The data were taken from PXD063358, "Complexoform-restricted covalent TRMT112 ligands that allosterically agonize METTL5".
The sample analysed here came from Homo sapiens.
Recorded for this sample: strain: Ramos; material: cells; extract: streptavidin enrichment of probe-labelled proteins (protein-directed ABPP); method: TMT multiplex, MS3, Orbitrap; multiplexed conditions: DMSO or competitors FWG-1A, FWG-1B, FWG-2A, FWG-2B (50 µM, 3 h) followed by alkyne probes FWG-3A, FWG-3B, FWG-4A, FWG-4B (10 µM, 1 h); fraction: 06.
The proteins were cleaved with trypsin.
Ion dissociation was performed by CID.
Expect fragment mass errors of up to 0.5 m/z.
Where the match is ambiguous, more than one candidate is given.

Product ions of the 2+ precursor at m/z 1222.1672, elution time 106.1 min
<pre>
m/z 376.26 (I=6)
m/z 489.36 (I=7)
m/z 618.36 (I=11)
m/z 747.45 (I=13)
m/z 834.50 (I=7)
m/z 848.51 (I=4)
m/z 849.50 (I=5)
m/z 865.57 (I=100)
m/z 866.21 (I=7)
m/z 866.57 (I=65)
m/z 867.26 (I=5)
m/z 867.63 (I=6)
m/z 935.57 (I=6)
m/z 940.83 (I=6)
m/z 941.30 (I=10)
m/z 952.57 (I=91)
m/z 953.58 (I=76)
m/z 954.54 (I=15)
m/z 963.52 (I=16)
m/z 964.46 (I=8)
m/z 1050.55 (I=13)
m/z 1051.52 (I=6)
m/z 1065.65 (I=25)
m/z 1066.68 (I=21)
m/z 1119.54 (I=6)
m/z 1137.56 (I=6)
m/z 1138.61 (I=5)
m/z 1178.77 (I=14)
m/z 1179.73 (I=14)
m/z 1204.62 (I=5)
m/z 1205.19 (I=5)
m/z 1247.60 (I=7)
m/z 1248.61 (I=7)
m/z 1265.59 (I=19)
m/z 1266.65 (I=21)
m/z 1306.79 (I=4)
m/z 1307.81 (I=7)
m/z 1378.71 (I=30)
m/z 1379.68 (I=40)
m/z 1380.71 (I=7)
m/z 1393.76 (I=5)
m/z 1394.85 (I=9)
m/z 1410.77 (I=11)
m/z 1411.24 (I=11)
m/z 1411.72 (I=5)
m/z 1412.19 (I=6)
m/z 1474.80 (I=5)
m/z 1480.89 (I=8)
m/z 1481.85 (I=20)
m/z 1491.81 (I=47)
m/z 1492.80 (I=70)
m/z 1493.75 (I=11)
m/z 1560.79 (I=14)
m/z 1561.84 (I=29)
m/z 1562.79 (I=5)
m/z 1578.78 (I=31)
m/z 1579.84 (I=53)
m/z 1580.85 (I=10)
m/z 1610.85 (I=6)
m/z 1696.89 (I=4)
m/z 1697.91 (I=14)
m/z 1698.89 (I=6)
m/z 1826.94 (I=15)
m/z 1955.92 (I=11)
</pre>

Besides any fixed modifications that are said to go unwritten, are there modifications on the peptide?
Yes. On the peptide: a TMTpro tag on the N-terminus.

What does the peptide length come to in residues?
20 residues long.

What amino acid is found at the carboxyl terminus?
That is arginine (R).

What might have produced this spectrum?
#1 [TMTpro]-ALEESESSQLISPPLAQAIR 99%

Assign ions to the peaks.
y8: 865.57
y9: 952.57
y10: 1065.65
y11: 1178.77
y12: 1306.79
y13: 1393.76
y14: 1480.89
y16: 1696.89
b1: 376.26
b2: 489.36
b3: 618.36
b4: 747.45
b5: 834.50
b6: 963.52
b7: 1050.55
b8: 1137.56
b9: 1265.59
b10: 1378.71
b11: 1491.81
b12: 1578.78
y8-NH3: 848.51
b8-H2O: 1119.54
b9-H2O: 1247.60
b11-NH3: 1474.80
b12-H2O: 1560.79
b12-NH3: 1561.84
b6 M+1: 964.46
b7 M+1: 1051.52
y10 M+1: 1066.68
b8 M+1: 1138.61
b12-NH3 M+1: 1562.79

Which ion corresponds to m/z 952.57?
At m/z 952.57 the ion is y9, which denotes the last 9 residues (SPPLAQAIR), charge 1+.